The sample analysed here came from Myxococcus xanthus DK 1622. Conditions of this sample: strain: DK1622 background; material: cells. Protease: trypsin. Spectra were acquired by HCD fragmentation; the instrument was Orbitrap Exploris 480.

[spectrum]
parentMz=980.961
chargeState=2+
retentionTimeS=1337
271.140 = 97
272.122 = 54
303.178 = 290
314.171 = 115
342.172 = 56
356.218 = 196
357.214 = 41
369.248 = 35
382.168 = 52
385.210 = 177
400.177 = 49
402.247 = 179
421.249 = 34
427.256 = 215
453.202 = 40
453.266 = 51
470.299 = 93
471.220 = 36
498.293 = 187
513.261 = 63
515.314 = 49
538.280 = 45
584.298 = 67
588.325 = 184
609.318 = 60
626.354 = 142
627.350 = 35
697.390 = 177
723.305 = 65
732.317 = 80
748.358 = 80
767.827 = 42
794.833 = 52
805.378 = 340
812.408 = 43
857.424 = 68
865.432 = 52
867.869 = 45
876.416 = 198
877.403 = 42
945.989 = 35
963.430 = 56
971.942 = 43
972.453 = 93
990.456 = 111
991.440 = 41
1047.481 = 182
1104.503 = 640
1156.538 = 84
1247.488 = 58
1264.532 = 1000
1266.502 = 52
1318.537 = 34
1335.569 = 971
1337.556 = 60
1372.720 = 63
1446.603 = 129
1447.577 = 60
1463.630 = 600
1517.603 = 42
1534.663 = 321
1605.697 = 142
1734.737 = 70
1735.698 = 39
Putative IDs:
* LLEAAQAC[Carbamidomethyl]GGNAGC[Carbamidomethyl]WVQR, high
Chemical formula: C81H129N27O26S2; Species: Myxococcus xanthus; Residues the ladder does not order: Q17-R18
Fragment annotation: 271.140 -> internal-AAQ | 272.122 -> internal-EAA | 303.178 -> y2+ | 314.171 -> internal-LEA | 356.218 -> b3+ | 385.210 -> internal-LEAA | 402.247 -> y3+ | 427.256 -> b4+ | 470.299 -> a5+ | 498.293 -> b5+ | 588.325 -> y4+ | 609.318 -> b6-NH3+ | 626.354 -> b6+ | 697.390 -> b7+ | 732.317 -> y13++ | 748.358 -> y5+ | 767.827 -> y14++ | 794.833 -> y15-NH3++ | 805.378 -> y6+ | 857.424 -> b8+ | 867.869 -> y16++ | 876.416 -> y7+ | 972.453 -> precursor-NH3++ | 990.456 -> y8+ | 1047.481 -> y9+ | 1104.503 -> y10+ | 1156.538 -> b12+ | 1264.532 -> y11+ | 1318.537 -> y12-NH3+ | 1335.569 -> y12+ | 1446.603 -> y13-NH3+ | 1463.630 -> y13+ | 1534.663 -> y14+ | 1605.697 -> y15+ | 1734.737 -> y16+